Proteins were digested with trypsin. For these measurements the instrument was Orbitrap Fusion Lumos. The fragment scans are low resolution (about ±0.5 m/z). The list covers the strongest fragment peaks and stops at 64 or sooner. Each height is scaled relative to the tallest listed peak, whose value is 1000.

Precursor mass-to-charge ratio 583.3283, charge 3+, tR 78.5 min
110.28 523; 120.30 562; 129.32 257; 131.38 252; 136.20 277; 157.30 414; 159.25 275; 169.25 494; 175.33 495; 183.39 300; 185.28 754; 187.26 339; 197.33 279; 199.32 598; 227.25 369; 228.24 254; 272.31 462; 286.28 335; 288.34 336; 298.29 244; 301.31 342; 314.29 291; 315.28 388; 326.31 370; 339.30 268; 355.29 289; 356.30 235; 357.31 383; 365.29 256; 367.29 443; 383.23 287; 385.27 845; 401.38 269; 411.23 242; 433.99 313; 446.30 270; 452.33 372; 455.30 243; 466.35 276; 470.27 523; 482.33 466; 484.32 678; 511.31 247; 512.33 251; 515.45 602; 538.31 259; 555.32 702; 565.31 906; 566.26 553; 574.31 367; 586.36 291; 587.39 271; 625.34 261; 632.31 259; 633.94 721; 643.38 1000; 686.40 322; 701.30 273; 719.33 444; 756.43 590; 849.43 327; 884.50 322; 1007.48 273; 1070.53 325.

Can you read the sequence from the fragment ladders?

Precursor neutral mass is 1746.963 Da (m/z 583.3283, charge state 3+).

Reading the y ions from the C-terminus, with water plus a proton (19.018) as the start:
y1 175.33: +156.31 = R
y2 288.34: +113.01 = L/I
y3 401.38: +113.04 = L/I
y4 515.45: +114.07 = N
y5 643.38: +127.93 = K/Q
y6 756.43: +113.05 = L/I
y7 884.50: +128.07 = K/Q
y ion 1070.53: +186.03 = a gap consistent with W, or A + D, or E + G, or S + V
Final y -> MH+: 677.44 = a gap (residues unknown)

Series: b; read from: N-terminus; start: a proton (1.007):
b2 185.28: +184.27 = a gap consistent with A + L/I, or P + S
b3 314.29: +129.01 = E
b4 411.23: +96.94 = P
b5 482.33: +71.10 = A

Given the precursor mass, the b ion at 482.33 and the y ion at 1070.53 break bonds that are 196.12 apart: a gap consistent with P + V

Reading, N- to C-terminus: [184.27]EPA[196.12][186.03](K/Q)L(K/Q)NLLR (unresolved stretches are given as masses). Any L could be I.

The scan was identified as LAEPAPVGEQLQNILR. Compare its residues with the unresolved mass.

184.27 = LA (calculated 184.121)
196.12 = PV (calculated 196.121)
186.03 = GE (calculated 186.064)
Calculated mass 1746.963 Da; observed 1746.963 Da.

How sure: 99%
Assigned peaks:
157.30	a2
175.33	y1
185.28	b2
286.28	a3
288.34	y2
314.29	b3
383.23	a4 or y3-H2O
401.38	y3
411.23	b4
482.33	b5
515.45	y4
633.94	y11(2+)
643.38	y5
756.43	y6
884.50	y7
1070.53	y9